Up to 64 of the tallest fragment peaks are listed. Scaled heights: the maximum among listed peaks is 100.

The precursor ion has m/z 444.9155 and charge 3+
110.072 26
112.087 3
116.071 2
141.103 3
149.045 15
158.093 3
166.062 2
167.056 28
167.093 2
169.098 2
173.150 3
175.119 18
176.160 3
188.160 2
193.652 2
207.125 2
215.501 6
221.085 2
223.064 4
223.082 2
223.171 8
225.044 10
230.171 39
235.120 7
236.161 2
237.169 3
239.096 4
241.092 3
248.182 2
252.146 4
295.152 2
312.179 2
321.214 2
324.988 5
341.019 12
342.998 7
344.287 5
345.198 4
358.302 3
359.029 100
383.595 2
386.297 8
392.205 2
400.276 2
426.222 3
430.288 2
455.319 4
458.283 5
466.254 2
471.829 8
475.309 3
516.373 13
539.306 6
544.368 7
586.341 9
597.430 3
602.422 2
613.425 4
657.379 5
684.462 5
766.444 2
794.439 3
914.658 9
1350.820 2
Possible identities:
1. (+229.16)-DLQAHINHR, 0.99
PTMs: a TMT 6/10/11-plex tag on the N-terminus
Elemental formula: C54[13C]4H94N19[15N]O16
Share of listed intensity explained: 29%
Organism: Homo sapiens
Precursor neutral mass: 1331.725 Da
Order not fixed by the main ion series: none
Marked peaks: 110.072 [Imm-H]; 112.087 [Imm-R-NH3]; 158.093 [y1-NH3]; 175.119 [y1]; 230.171 [whole tag]; 295.152 [y2-NH3]; 312.179 [y2]; 345.198 [b1]; 426.222 [y3]; 430.288 [a2]; 458.283 [b2]; 539.306 [y4]; 586.341 [b3]; 657.379 [b4]; 766.444 [a5]; 794.439 [b5]

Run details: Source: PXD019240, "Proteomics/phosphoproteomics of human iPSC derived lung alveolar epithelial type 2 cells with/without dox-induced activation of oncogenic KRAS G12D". The sample was obtained from Homo sapiens. The sample: strain: iPSC line with NKX2-1 GFP and SFTPC tdTomato reporters; material: iPSC-derived alveolar epithelial type 2 cells; genotype: doxycycline-inducible KRAS G12D in AAVS1; extract: whole proteome; tmt mix: doxycycline vs vehicle. Proteins were subjected to digestion with trypsin. Instrument for these spectra: Q Exactive HF-X. Where isotope peaks gave a fragment's charge, it was converted to its singly charged m/z.